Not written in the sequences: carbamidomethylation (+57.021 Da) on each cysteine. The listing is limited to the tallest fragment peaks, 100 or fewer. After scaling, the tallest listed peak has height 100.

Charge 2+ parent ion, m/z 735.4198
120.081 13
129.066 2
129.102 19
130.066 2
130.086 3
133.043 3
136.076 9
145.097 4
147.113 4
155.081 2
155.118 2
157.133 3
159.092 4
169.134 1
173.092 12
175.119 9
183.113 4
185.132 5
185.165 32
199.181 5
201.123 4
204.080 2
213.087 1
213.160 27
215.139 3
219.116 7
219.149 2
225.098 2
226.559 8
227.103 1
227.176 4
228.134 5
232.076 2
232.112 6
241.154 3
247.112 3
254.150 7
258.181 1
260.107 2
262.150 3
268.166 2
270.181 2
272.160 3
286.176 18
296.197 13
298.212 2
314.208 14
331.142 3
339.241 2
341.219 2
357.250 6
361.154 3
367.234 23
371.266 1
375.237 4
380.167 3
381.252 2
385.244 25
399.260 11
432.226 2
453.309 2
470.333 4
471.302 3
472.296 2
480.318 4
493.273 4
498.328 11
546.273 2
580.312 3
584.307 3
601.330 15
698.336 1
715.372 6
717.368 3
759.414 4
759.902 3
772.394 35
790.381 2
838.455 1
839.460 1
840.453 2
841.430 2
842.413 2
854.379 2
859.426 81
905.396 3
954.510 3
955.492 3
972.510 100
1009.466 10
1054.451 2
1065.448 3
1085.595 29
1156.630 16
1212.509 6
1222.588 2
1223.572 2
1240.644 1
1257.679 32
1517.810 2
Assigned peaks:
y1 +R: 175.12
y2 +S: 262.15
y3 +L: 375.24
y5 +PE: 601.33
y6 +N: 715.37
y7 +G: 772.39
y8 +S: 859.43
y9 +I: 972.51
y10 +I: 1085.60
y11 +A: 1156.63
y12 +T: 1257.68
b2 +IV: 213.16
b3 +T: 314.21
b4 +A: 385.24
b5 +I: 498.33
y5-NH3: 584.31
y9-NH3: 955.49
y12-NH3: 1240.64
b3-H2O: 296.20
b4-H2O: 367.23
b5-H2O: 480.32
a2: 185.17
a4: 357.25
a5: 470.33
int. TA-CO: 145.10
int. TA-H2O: 155.08
int. TA: 173.09
int. VT-H2O: 183.11
int. II-CO: 199.18
int. VT: 201.12
int. PE: 227.10
int. II: 227.18
int. VTA-H2O: 254.15
int. TAI-H2O: 268.17
int. VTA: 272.16
int. TAI: 286.18
int. AII: 298.21
int. TAII: 399.26
Rank 1: IVTAIISGNPELSR
Confidence: almost certain, 99%
PTMs: none; Elemental formula: C64H112N18O21; Theoretical neutral mass: 1468.8249 Da; Explained intensity: 73%; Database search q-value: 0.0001; Order not fixed by the main ion series: I1-V2, P10-E11

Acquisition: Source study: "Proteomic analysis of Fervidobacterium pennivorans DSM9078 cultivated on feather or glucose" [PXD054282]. Species: Fervidobacterium pennivorans DSM 9078. Recorded for this sample: strain: DSM 9078; genome: CP003260. Proteins were digested with trypsin. The instrument in this experiment was Orbitrap Exploris 480.